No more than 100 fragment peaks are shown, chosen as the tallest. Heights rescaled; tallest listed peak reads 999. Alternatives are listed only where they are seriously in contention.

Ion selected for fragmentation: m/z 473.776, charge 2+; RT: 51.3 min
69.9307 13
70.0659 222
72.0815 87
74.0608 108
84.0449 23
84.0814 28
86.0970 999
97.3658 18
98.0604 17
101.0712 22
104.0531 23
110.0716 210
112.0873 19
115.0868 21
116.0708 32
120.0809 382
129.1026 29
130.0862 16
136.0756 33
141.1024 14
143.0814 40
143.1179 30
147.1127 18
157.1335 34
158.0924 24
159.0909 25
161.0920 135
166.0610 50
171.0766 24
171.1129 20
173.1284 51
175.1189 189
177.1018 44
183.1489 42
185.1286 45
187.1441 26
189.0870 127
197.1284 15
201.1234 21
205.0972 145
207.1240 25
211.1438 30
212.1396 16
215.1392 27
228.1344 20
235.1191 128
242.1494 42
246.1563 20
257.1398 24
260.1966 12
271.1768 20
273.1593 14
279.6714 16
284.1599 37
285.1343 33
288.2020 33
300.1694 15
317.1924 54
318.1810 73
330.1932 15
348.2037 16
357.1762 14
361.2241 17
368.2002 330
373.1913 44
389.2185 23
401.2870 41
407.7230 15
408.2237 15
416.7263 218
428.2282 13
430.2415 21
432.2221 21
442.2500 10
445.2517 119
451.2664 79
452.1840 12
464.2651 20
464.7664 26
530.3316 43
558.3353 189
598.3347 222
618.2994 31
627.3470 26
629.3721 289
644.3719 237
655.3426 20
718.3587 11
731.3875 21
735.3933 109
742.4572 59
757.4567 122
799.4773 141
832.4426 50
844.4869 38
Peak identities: {"y1 +R": 175.1189, "y2 +A": 246.1563, "y3 +A": 317.1924, "y4 +Q": 445.2517, "y5 +L": 558.3353, "y5(2+)": 279.6714, "y6 +A": 629.3721, "y7 +L": 742.4572, "y8 +G": 799.4773, "b2 +FG": 205.0972, "b3 +L": 318.1810, "b4 +A": 389.2185, "y1-NH3": 158.0924, "y4-NH3": 428.2282, "b3-H2O": 300.1694, "a2": 177.1018, "a4": 361.2241, "precursor-H2O(2+)": 464.7664, "internal AA-CO": 115.0868, "internal AA": 143.0814, "internal GL-CO": 143.1179, "internal LA-CO": 157.1335, "internal GL": 171.1129, "internal LA": 185.1286, "internal LQ": 242.1494, "immonium Q-NH3": 84.0449, "immonium L/I": 86.0970, "immonium Q": 101.0712, "immonium R-NH3": 112.0873, "immonium F": 120.0809}
Proposed peptide: FGLALQAAR
Posterior probability: 99%
Modified residues: none; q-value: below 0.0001; Species: Paracoccus denitrificans; Observed mass: 945.537 Da; Residues whose order the peaks leave open: none
Probable co-eluting peptide: TSINELLR/2 at m/z 473.27, with b2 189.0870, y2 288.2020, y3 401.2870, y4 530.3316, y5 644.3719, y6 757.4567, y7 844.4869

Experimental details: The analysed material came from Paracoccus denitrificans SD1. Sample details: material: cells. The digest was prepared with trypsin. Fragmentation: HCD; instrument: Orbitrap Exploris 480.